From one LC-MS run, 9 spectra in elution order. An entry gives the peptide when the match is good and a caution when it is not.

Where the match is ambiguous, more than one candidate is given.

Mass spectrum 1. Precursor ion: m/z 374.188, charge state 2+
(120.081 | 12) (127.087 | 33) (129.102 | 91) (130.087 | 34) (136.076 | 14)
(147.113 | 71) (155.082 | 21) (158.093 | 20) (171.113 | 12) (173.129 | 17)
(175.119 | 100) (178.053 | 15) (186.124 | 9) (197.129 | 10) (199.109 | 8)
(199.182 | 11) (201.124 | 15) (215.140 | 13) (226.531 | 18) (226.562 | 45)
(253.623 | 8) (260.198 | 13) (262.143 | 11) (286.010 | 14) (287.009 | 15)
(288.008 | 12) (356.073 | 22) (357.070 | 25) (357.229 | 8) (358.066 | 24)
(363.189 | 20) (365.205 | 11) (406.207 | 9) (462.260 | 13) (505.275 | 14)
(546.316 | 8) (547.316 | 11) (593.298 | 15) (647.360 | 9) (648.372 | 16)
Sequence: unknown
Observed mass: 746.361 Da

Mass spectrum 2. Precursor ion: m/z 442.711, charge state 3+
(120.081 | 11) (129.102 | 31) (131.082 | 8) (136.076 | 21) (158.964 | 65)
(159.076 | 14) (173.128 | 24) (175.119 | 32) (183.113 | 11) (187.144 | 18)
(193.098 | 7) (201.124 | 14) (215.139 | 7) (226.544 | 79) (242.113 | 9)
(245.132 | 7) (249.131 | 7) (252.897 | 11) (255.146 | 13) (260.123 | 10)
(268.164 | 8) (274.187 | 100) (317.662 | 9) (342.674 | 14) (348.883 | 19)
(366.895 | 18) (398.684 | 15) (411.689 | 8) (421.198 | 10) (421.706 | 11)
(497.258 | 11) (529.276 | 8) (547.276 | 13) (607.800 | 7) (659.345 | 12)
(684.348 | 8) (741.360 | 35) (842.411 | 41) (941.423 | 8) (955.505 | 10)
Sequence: none found
Observed mass: 1325.111 Da

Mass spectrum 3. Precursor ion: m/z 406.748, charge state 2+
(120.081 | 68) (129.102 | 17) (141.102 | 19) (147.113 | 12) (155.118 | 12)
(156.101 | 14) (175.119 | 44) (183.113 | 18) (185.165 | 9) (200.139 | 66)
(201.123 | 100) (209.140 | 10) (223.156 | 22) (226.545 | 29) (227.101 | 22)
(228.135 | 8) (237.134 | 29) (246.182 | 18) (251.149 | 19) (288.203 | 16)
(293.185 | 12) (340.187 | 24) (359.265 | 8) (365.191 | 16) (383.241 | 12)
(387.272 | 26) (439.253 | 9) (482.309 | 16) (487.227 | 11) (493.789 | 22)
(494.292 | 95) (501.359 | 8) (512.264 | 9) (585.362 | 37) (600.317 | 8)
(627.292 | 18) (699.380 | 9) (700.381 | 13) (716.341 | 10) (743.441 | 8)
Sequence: NLPEIVK, probability 50% or something else, probability 50%
Observed mass: 811.481 Da
Explained peaks: {"y1-H2O": 129.102, "y1": 147.113, "a2": 200.139, "b2": 228.135, "y2": 246.182, "y5^2+": 293.185, "y3": 359.265, "y5": 585.362}

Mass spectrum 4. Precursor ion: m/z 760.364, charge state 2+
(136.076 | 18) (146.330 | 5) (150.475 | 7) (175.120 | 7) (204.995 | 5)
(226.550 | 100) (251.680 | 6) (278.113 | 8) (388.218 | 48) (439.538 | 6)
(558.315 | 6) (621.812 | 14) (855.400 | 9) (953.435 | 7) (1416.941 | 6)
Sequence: YNPGGMDAGVAVPGSK, probability 60% or something else, probability 40%
Observed mass: 1518.713 Da
Explained peaks: {"imm(Y)": 136.076, "b2": 278.113, "y4": 388.218, "y6": 558.315, "y14^2+": 621.812}

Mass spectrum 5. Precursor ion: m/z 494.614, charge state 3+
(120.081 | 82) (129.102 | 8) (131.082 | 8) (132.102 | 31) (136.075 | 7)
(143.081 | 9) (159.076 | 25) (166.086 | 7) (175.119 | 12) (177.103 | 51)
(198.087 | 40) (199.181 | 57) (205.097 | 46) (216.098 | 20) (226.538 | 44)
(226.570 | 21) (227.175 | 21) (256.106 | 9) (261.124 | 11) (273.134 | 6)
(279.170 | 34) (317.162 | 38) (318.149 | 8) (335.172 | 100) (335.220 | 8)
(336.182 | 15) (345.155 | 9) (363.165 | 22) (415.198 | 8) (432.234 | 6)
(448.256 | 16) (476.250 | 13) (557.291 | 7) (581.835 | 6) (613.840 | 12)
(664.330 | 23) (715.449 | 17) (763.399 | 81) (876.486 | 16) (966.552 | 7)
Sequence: AAILM(ox)NHGLLTVGR, probability 90%
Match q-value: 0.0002
Observed mass: 1480.820 Da
Explained peaks: {"b2": 143.081, "y1": 175.119, "y10^2+": 557.291, "y11^2+": 613.840, "y7": 715.449, "y9": 966.552}
Another precursor seems to contribute: IIVSEGPFK/2 at m/z 495.29, with b2 227.175, y4 448.256, y6 664.330, y7 763.399, y8 876.486

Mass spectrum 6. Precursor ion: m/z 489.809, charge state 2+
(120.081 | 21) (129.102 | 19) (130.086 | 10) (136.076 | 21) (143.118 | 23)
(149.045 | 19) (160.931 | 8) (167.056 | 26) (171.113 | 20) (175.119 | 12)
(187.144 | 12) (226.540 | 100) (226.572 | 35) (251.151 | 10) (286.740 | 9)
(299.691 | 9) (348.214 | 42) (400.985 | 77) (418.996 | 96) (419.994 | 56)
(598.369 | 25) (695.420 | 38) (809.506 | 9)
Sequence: AVLPPLVNR, probability 90%
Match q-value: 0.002
Observed mass: 977.603 Da
Explained peaks: {"a2": 143.118, "b2": 171.113, "y1": 175.119, "y6^2+": 348.214, "y5": 598.369, "y6": 695.420}

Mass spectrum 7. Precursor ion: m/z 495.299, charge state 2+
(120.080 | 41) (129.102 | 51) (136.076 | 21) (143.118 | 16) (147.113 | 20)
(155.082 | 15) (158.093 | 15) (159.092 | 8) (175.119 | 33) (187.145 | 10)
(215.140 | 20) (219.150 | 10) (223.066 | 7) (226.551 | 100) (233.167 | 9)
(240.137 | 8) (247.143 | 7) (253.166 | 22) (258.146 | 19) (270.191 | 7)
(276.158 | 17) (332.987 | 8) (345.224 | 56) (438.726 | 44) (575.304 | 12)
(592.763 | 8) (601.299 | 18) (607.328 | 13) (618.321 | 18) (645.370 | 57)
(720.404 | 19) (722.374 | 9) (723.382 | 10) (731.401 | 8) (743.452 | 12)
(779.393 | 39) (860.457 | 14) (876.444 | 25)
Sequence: IRIFDLGR, probability 70% or something else, probability 30%
Observed mass: 988.583 Da
Explained peaks: {"imm(F)": 120.080, "y1-NH3": 158.093, "y1": 175.119, "b2-NH3": 253.166, "b2": 270.191, "y3": 345.224, "y5": 607.328, "b5": 645.370, "y6": 720.404}

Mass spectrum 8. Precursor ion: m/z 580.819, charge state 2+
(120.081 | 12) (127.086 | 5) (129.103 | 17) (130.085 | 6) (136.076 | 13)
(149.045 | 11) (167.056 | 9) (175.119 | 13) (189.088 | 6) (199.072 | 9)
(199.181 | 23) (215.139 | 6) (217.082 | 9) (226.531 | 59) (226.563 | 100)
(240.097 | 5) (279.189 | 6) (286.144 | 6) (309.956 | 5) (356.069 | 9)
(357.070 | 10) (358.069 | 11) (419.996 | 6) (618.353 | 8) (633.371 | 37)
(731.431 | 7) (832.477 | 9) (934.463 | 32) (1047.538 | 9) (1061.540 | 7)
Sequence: LLGEDPTLFR, probability 90%
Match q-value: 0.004
Observed mass: 1159.623 Da
Explained peaks: {"imm(F)": 120.081, "y1": 175.119, "a2": 199.181, "y5": 633.371, "y8": 934.463, "y9": 1047.538}

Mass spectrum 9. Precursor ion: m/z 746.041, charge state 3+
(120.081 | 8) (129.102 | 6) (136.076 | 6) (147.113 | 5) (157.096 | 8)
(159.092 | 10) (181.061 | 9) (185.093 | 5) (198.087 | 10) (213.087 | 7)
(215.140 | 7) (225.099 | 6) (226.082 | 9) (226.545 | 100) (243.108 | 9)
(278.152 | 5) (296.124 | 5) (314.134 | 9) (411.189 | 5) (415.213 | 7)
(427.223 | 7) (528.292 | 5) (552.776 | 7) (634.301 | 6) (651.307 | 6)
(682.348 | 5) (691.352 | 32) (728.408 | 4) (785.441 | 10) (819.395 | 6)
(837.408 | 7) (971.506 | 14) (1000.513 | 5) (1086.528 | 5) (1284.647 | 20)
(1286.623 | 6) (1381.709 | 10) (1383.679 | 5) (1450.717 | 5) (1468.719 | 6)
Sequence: QNPDTIVSPPTDWGTVLHMK, probability 99%
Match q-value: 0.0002
Observed mass: 2235.101 Da
Explained peaks: {"y1-H2O": 129.102, "y1": 147.113, "int. SP-CO": 157.096, "imm(W)": 159.092, "int. SP": 185.093, "int. PD": 213.087, "int. TI": 215.140, "b2-H2O": 225.099, "b2-NH3": 226.082, "b2": 243.108, "y2": 278.152, "int. PDT-H2O": 296.124, "int. PDT": 314.134, "int. PPTD": 411.189, "y3": 415.213, "y4": 528.292, "y11-NH3^2+": 634.301, "b6-H2O": 651.307, "y12-H2O^2+": 682.348, "y12^2+": 691.352, "y6": 728.408, "y7": 785.441, "b8-H2O": 837.408, "y8": 971.506, "y9": 1086.528, "y11": 1284.647, "y12": 1381.709, "y13-H2O": 1450.717, "y13": 1468.719}

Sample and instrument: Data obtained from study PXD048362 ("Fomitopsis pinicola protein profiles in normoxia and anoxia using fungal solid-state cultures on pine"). Biological source: Fomitopsis pinicola. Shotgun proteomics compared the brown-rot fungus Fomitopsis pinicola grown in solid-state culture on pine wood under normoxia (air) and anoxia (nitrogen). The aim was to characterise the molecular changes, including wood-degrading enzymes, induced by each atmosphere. Protease used: trypsin. Spectra from Orbitrap Exploris 480.